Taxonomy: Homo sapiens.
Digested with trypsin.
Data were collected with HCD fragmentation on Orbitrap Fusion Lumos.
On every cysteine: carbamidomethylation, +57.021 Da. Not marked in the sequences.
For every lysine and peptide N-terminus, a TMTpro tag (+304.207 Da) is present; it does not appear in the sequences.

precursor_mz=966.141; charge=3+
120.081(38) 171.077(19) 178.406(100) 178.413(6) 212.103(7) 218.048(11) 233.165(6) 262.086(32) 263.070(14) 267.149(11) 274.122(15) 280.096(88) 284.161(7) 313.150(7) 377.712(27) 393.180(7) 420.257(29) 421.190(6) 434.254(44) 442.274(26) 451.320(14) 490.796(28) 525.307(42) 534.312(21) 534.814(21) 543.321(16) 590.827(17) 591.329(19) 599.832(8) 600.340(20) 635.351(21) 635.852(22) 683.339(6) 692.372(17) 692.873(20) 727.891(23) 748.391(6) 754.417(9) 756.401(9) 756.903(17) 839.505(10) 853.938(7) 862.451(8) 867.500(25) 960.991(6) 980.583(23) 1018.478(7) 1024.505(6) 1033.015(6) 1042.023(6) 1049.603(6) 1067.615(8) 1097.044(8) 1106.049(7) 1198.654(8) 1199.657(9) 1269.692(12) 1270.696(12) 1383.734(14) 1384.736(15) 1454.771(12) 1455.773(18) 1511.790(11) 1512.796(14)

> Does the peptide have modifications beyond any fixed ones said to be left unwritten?
No modification to report.

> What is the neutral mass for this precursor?
That works out to 2895.401 Da: (m/z − 1.00728) × 3.

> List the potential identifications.
HTGPGILSMANAGPNTNGSQFFICT (prob. 0.99)

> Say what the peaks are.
{"280.10": "y2", "434.25": "b6(2+)", "525.31": "b2-18", "120.08": "Imm-F", "262.09": "y2-18", "490.80": "b7(2+)", "377.71": "b5(2+)", "442.27": "b1", "867.50": "b6", "727.89": "b12(2+)", "980.58": "b7", "635.85": "b10(2+)+i", "534.81": "b8(2+)+i", "534.31": "b8(2+)", "635.35": "b10(2+)", "692.87": "b11(2+)+i", "600.34": "b3", "591.33": "b9-18(2+)+i", "1455.77": "b12+i", "590.83": "b9-18(2+)", "692.37": "b11(2+)", "543.32": "b2", "1384.74": "b11+i", "274.12": "internal IC", "1383.73": "b11", "1512.80": "b13+i", "1270.70": "b10+i", "1269.69": "b10", "1454.77": "b12", "1511.79": "b13", "839.51": "a6", "1199.66": "b9+i", "756.40": "b13(2+)", "754.42": "b5", "1067.62": "b8", "1198.65": "b9", "1097.04": "b20-17(2+)", "599.83": "b9(2+)", "212.10": "internal PN", "393.18": "y3", "313.15": "internal PNT", "421.19": "internal FIC", "1033.02": "b19-17(2+)", "1049.60": "b8-18"}

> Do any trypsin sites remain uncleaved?
There are none.